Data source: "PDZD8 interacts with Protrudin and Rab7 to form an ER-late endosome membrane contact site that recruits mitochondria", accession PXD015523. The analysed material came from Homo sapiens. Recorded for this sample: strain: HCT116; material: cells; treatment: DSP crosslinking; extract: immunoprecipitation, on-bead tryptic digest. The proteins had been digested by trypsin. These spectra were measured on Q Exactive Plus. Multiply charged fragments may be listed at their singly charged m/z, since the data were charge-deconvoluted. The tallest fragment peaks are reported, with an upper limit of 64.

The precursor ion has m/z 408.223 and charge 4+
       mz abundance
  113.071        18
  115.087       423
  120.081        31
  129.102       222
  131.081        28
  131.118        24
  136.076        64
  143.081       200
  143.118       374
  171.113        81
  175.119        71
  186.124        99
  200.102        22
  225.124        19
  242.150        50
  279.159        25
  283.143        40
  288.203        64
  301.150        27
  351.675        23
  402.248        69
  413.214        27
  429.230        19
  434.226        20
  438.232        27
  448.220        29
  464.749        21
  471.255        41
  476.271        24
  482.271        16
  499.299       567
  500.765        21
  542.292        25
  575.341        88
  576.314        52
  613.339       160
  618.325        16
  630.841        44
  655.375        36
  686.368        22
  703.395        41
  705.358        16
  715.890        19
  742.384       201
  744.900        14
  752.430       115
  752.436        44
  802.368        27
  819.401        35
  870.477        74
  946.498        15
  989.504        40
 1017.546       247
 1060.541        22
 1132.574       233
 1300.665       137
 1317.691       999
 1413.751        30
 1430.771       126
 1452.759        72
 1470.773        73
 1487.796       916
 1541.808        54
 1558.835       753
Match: AAGIGKDFKENPNLR
Estimated confidence: 0.99
Chemical formula: C71H116N22O22
Monoisotopic mass: 1628.8635 Da
Share of listed intensity explained: 77%
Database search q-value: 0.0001
Source protein: Serine/threonine-protein kinase PRP4 homolog (PRP4K, Q13523)
Location: 651-665
Species: Homo sapiens
Measured neutral mass: 1628.863 Da
Ions assigned: 175.119 is y1 +R, 288.203 is y2 +L, 402.248 is y3 +N, 499.299 is y4 +P, 742.384 is y6 +EN, 870.477 is y7 +K, 1132.574 is y9 +DF, 630.841 is y10^2 +K, 1317.691 is y11 +G, 1430.771 is y12 +I, 715.890 is y12^2, 1487.796 is y13 +G, 1558.835 is y14 +A, 143.081 is b2 +AA, 200.102 is b3 +G, 482.271 is y4-17, 1300.665 is y11-17, 1413.751 is y12-17, 1470.773 is y13-17, 1541.808 is y14-17, 115.087 is a2, 143.118 is GI-28 internal, 171.113 is GI internal, 186.124 is GK internal, 242.150 is AGI internal, 301.150 is GKD internal, 448.220 is GKDF internal, 120.081 is imm F